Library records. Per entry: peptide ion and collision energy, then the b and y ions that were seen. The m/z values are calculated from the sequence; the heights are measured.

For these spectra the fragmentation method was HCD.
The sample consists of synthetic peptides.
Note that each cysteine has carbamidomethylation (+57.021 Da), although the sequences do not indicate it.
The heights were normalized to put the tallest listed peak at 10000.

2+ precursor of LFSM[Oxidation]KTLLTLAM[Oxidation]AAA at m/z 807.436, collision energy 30
<pre>
- 161.092 <1022> y2+
- 232.129 <1438> y3+
- 261.160 <3428> b2+
- 348.192 <1133> b3+
- 379.165 <3491> y4+
- 450.202 <2295> y5+
- 475.773 <349> b8++
- 495.227 <1103> b4+
- 526.296 <3699> b9++
- 560.326 <460> y11++
- 563.286 <927> y6+
- 582.839 <3877> b10++
- 618.357 <10000> b11++
- 623.322 <1260> b5+
- 664.333 <1062> y7+
- 691.875 <5532> b12++
- 724.370 <1810> b6+
- 727.393 <1895> b13++
- 762.912 <386> b14++
- 777.417 <699> y8+
- 837.454 <3232> b7+
- 890.502 <363> y9+
- 950.538 <4985> b8+
- 1051.586 <4214> b9+
- 1119.644 <359> y11+
- 1164.670 <2262> b10+
- 1235.707 <2827> b11+
- 1353.712 <480> y13+
- 1382.742 <482> b12+
</pre>

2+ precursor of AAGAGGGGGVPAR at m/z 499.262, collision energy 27
<pre>
- 143.081 <1953> b2+
- 200.103 <4539> b3+
- 271.140 <2732> b4+
- 328.162 <1542> b5+
- 343.209 <5107> y3+
- 364.196 <1746> y9++
- 428.225 <2163> y11++
- 442.204 <951> b7+
- 463.744 <1207> y12++
- 556.320 <1748> y6+
- 613.342 <3455> y7+
- 655.316 <1151> b10+
- 670.363 <3611> y8+
- 727.385 <10000> y9+
- 798.422 <1017> y10+
- 855.443 <2712> y11+
</pre>

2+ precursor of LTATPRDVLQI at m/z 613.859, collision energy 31
<pre>
- 132.102 <1827> y1+
- 215.139 <3384> b2+
- 260.160 <1996> y2+
- 387.224 <1140> b4+
- 755.405 <810> b7+
- 840.494 <6768> y7+
- 854.473 <4355> b8+
- 941.541 <2559> y8+
- 967.557 <10000> b9+
- 1012.579 <8608> y9+
- 1113.626 <1633> y10+
</pre>